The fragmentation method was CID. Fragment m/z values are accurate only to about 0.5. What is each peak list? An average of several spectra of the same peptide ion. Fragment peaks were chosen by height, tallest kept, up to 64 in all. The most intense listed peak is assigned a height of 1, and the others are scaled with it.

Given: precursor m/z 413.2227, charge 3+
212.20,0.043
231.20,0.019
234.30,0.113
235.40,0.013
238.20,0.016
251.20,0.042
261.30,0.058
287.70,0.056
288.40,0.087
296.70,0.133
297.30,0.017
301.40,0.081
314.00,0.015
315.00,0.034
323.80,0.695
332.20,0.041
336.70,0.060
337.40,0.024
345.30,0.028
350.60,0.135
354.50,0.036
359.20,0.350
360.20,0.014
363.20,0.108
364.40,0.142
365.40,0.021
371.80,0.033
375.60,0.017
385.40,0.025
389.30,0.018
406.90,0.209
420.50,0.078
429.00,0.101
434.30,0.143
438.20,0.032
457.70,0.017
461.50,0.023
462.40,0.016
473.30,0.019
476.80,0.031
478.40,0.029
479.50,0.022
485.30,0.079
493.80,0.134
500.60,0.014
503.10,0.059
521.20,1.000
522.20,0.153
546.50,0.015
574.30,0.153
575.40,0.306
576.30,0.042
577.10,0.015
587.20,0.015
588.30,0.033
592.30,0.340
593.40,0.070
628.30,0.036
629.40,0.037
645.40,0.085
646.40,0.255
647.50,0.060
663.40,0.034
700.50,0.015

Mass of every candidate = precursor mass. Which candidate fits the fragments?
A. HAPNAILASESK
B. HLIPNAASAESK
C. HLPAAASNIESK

B, that is, HLIPNAASAESK.

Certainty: 99%
Marked peaks:
234.30 y2
251.20 b2
288.40 b5++ or y6-NH3++
296.70 y6++
323.80 b6++
332.20 y7++
359.20 b7++
363.20 y3
364.40 b3
365.40 b3 iso1
434.30 y4
521.20 y5
522.20 y5 iso1
574.30 y6-H2O
575.40 b5
576.30 b5 iso1
592.30 y6
593.40 y6 iso1
629.40 b6-NH3
645.40 y7-H2O
646.40 b6
647.50 b6 iso1
663.40 y7